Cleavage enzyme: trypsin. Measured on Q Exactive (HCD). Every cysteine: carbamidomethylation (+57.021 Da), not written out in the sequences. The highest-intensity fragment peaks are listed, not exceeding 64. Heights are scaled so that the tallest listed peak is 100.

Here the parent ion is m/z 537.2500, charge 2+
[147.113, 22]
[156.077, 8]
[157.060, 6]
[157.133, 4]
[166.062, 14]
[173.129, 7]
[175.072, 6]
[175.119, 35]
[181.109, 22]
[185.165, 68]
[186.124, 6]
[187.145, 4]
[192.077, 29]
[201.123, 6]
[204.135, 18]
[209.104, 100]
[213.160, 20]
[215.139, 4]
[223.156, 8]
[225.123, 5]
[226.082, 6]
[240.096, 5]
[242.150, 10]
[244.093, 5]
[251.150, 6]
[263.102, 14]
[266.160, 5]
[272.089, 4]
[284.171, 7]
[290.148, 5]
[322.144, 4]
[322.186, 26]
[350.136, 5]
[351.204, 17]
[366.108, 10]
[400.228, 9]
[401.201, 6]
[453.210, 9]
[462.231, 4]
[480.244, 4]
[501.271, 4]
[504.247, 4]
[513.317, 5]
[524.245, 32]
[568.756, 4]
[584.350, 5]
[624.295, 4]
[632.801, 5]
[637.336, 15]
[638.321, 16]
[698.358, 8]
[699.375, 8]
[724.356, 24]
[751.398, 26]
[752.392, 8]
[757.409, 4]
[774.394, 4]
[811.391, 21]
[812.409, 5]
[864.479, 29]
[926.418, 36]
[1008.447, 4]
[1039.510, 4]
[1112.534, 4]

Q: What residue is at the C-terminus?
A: Arginine, symbol R.

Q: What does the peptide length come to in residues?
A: Peptide length = 9 residues.

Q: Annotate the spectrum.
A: y1 (175.119), y2 (290.148), y3 (453.210), y4 (524.245), y5 (637.336), y6 (724.356), y7 (811.391), y8 (926.418), b2 (263.102), b3 (350.136), a3 (322.144)

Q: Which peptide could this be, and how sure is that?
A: FN[+0.9840]SSIAYDR (prob. 99%)

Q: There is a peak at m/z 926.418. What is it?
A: The signal at m/z 926.418 corresponds to y8, namely the last 8 residues (NSSIAYDR), charge 1+.

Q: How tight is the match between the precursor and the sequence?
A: By calculation the m/z is 537.2485, which means an error of +2.7 ppm.

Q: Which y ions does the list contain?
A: y1, y2, y3, y4, y5, y6, y7 and y8.

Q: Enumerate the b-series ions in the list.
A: b2 and b3.